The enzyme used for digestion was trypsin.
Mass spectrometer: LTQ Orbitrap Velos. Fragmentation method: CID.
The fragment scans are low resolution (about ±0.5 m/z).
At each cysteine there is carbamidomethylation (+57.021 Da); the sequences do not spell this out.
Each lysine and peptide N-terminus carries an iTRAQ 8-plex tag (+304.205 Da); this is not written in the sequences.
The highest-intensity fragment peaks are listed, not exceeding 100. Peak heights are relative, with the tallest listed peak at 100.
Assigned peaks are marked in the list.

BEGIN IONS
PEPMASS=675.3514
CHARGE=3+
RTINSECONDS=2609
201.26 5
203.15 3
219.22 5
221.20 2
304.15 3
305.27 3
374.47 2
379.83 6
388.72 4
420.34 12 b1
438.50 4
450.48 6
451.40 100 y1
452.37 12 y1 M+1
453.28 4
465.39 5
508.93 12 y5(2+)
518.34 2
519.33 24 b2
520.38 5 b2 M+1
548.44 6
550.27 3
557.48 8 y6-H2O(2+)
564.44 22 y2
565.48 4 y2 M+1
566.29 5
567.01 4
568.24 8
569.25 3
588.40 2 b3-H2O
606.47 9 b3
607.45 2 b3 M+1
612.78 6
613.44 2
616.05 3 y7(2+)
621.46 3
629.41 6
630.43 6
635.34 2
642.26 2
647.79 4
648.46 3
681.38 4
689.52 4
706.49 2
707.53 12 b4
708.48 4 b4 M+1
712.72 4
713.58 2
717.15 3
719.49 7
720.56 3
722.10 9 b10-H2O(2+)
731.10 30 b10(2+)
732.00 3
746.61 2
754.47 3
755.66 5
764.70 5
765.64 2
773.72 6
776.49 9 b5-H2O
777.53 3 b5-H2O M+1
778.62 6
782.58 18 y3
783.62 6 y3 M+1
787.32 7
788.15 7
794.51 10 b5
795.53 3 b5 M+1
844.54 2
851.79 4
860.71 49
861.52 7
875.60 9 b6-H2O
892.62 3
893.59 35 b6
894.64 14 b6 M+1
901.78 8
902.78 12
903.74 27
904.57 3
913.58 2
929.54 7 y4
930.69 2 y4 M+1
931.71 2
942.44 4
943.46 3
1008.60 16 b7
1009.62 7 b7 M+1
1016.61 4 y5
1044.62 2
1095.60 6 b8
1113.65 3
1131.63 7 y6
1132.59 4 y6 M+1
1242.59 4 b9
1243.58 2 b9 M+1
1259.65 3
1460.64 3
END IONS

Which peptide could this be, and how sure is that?
DVSTSVDSM(+15.99)W(+31.99)IK [probable]